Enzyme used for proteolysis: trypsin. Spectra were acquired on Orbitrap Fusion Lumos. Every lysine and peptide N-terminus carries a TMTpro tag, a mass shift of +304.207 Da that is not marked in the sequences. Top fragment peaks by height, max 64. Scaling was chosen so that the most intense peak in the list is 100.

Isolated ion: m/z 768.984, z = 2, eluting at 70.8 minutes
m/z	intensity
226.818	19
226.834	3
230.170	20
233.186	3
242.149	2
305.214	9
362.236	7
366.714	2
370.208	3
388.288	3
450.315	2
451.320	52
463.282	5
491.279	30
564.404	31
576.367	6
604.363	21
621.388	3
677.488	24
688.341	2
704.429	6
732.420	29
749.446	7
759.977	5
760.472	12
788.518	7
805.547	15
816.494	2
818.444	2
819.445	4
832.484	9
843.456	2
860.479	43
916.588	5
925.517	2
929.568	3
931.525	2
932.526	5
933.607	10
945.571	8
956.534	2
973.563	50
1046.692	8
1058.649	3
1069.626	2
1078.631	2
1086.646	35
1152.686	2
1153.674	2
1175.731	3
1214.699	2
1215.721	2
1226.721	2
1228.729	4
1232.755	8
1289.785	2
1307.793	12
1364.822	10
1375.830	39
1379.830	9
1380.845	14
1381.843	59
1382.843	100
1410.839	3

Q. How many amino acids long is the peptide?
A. 8 residues in total.

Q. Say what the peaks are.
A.
| m/z | ion |
|---|---|
| 451.320 | y1 +K |
| 564.404 | y2 +I |
| 677.488 | y3 +L |
| 805.547 | y4 +Q |
| 933.607 | y5 +Q |
| 1046.692 | y6 +L |
| 1175.731 | y7 +E |
| 362.236 | b1 +G |
| 491.279 | b2 +E |
| 604.363 | b3 +L |
| 732.420 | b4 +Q |
| 860.479 | b5 +Q |
| 973.563 | b6 +L |
| 1086.646 | b7 +I |
| 788.518 | y4-NH3 |
| 916.588 | y5-NH3 |
| 843.456 | b5-NH3 |
| 956.534 | b6-NH3 |
| 1069.626 | b7-NH3 |
| 463.282 | a2 |
| 576.367 | a3 |
| 704.429 | a4 |
| 832.484 | a5 |
| 945.571 | a6 |
| 1058.649 | a7 |
| 759.977 | precursor-H2O 2+ |
| 760.472 | precursor-NH3 2+ |
| 242.149 | int LQ |
| 370.208 | int LQQ |
| 305.214 | tag ion |

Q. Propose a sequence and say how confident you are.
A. GELQQLIK, probability 0.99

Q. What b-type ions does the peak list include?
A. b1, b2, b3, b4, b5, b6 and b7.